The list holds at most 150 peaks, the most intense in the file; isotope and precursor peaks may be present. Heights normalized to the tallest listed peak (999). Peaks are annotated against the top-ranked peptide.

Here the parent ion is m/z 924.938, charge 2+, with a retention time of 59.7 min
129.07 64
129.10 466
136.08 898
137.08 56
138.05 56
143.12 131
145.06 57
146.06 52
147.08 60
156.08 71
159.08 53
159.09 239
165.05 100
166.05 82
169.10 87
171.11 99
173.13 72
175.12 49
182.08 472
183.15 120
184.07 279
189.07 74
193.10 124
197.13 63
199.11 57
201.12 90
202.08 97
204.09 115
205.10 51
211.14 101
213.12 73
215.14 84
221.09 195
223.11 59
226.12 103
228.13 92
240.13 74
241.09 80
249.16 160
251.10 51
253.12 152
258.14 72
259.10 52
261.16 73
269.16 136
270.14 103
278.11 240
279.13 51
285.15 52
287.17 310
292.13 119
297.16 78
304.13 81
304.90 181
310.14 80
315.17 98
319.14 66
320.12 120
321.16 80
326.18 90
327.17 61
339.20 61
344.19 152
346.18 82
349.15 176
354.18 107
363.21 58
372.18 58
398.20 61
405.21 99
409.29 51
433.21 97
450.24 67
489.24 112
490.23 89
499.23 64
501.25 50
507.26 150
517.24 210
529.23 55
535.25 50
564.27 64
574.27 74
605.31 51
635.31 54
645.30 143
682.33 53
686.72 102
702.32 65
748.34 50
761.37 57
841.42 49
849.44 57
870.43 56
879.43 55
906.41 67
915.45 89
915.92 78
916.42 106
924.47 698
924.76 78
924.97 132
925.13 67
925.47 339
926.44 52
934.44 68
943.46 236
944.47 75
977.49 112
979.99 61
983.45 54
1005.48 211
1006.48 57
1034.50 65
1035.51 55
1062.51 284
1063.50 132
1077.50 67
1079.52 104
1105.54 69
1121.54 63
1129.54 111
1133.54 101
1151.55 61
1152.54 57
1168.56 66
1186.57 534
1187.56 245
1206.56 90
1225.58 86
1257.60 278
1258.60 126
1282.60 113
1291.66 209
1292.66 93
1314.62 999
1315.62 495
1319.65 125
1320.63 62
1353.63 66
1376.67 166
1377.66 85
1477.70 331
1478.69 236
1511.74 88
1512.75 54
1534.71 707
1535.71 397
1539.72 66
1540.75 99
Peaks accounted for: 182.08 y1 | 253.12 y2 | 310.14 y3 | 943.46 y9 | 1129.54 y10 | 1186.57 y11 | 1257.60 y12 | 1314.62 y13 | 1477.70 y14 | 1534.71 y15 | 145.06 b2 | 202.08 b3 | 315.17 b4 | 372.18 b5 | 535.25 b6 | 906.41 b10 | 1062.51 b11 | 1206.56 b13 | 1319.65 b14 | 1376.67 b15 | 1539.72 b16 | 292.13 y3-H2O | 1168.56 y11-H2O | 184.07 b3-H2O | 297.16 b4-H2O | 354.18 b5-H2O | 517.24 b6-H2O | 574.27 b7-H2O | 645.30 b8-H2O | 702.32 b9-H2O | 761.37 b16-H2O(2+) | 287.17 a4 | 344.19 a5 | 507.26 a6 | 1291.66 a14 | 1511.74 a16 | 915.92 precursor-H2O(2+) | 916.42 precursor-NH3(2+) | 129.07 int. GA | 143.12 int. GL-CO | 171.11 int. GL | 193.10 int. GY-CO | 221.09 int. GY | 228.13 int. GLG | 240.13 int. SGL-H2O | 258.14 int. SGL | 278.11 int. GYG | 349.15 int. GYGA | 136.08 imm Y | 159.09 imm W | 137.08 imm Y M+1 | 944.47 y9 M+1 | 1063.50 b11 M+1 | 1187.56 y11 M+1 | 1258.60 y12 M+1 | 1292.66 a14 M+1 | 1315.62 y13 M+1 | 1377.66 b15 M+1 | 1512.75 a16 M+1 | 1535.71 y15 M+1
Match: GSGLGYGAGWRSGLGYGAY (99%)
Modifications: none; Formula: C84H117N23O25; Monoisotopic mass: 1847.8591 Da; Explained intensity: 58%; Cleavages seen: 16 of 18; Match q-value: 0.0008; Protein: Uncharacterized protein (HERILL_LOCUS8358, A0A7R8URQ8); Residues the ladder does not order: G1-S2, S12-G13

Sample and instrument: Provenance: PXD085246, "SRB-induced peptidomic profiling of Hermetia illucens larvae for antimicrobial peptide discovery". The sample material stems from Hermetia illucens. The study looks for antimicrobial peptides that black soldier fly larvae make when challenged with the sulfate-reducing bacterium Desulfovibrio vulgaris. Fifth-instar larvae injected with D. vulgaris were compared with untreated control larvae by peptidomics, and upregulated peptides were screened as antimicrobial candidates. Recorded for this sample: material: whole larvae; time: fifth-instar larvae, 24 h after challenge; treatment: untreated control; extract: 8 M urea lysate, ultrafiltration filtrate (peptides). A protease was not used on the sample before the peptides were measured. The mass spectrometer used was Q Exactive HF-X, with HCD as the fragmentation method.